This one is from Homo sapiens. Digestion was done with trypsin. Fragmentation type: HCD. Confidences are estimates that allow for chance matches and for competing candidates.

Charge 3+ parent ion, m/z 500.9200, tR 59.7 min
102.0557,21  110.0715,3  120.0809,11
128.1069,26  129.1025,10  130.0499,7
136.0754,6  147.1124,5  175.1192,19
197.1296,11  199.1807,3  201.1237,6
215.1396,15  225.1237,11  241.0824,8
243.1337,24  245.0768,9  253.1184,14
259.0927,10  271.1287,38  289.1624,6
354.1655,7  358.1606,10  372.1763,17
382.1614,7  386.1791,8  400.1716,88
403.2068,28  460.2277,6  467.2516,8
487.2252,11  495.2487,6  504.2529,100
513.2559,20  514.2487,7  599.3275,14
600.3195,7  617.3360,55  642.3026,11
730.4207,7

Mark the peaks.
y1 +R = 175.1192 | y2 +N = 289.1624 | y3 +N = 403.2068 | y4 +T = 504.2529 | y5 +L = 617.3360 | y6 +L = 730.4207 | b2 +(ac)-LD = 271.1287 | b3 +E = 400.1716 | b4 +L = 513.2559 | b5 +E = 642.3026 | y3-17 = 386.1791 | y4-17 = 487.2252 | y5-18 = 599.3275 | b2-18 = 253.1184 | b3-18 = 382.1614 | a1 = 128.1069 | a2 = 243.1337 | a3 = 372.1763 | p-17^3+ = 495.2487 | internal-LT-18 = 197.1296 | internal-LT = 215.1396 | internal-EE-18 = 241.0824 | internal-DE = 245.0768 | internal-EE = 259.0927 | internal-DEL = 358.1606 | Imm-E = 102.0557

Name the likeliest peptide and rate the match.
- (ac)-LDELEELLTNNR, 0.90

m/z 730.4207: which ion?
That's y6 at m/z 730.4207, in other words the last 6 residues (LLTNNR), charge 1+.

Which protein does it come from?
NADH dehydrogenase [ubiquinone] iron-sulfur protein 2, mitochondrial (NDUFS2, O75306), residues 255 to 266.

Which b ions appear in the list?
b2, b3, b4 and b5.

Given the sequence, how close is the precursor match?
The m/z should be 500.9229 in theory, so the error is -5.7 ppm.